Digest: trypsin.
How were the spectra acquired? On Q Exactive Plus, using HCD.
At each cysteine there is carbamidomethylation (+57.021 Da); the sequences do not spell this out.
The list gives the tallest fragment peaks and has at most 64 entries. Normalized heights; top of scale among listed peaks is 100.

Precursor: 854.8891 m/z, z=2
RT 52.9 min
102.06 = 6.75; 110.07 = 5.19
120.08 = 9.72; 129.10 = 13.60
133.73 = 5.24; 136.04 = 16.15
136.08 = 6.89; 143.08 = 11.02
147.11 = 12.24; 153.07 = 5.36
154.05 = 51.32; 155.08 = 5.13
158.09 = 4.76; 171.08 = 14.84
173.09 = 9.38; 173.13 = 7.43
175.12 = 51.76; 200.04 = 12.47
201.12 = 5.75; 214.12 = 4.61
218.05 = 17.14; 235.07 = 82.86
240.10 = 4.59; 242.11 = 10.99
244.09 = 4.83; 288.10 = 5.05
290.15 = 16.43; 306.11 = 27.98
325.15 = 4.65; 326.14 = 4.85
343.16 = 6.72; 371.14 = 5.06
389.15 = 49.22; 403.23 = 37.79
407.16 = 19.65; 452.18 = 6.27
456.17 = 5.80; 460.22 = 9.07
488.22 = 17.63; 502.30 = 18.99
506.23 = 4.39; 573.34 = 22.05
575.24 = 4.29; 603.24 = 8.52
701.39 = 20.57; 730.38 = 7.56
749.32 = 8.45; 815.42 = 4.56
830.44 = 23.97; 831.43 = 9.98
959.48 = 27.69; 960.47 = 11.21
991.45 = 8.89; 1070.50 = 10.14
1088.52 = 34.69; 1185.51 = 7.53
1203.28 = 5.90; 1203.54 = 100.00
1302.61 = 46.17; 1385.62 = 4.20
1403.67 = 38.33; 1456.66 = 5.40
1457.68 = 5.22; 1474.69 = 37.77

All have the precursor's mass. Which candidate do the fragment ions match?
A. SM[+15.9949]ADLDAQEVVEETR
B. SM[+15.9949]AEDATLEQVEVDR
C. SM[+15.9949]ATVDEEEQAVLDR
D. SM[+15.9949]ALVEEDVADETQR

C (SM[+15.9949]ATVDEEEQAVLDR).

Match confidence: 99%
Assignments: 1203.54 is y10, 235.07 is b2, 175.12 is y1, 389.15 is b4-H2O, 1302.61 is y11, 1403.67 is y12, 403.23 is y3, 1474.69 is y13, 1088.52 is y9, 306.11 is b3, 959.48 is y8, 830.44 is y7, 573.34 is y5, 701.39 is y6, 407.16 is b4, 502.30 is y4, 488.22 is b5-H2O, 290.15 is y2, 171.08 is b2-CH4SO, 242.11 is b3-CH4SO, 1070.50 is y9-H2O, 173.09 is internal AT, 603.24 is b6-H2O, 173.13 is internal TV-CO, 102.06 is imm E, 343.16 is b4-CH4SO, 201.12 is internal TV, 1457.68 is y13-NH3, 155.08 is internal AT-H2O, 288.10 is b3-H2O, 158.09 is y1-NH3, 506.23 is b5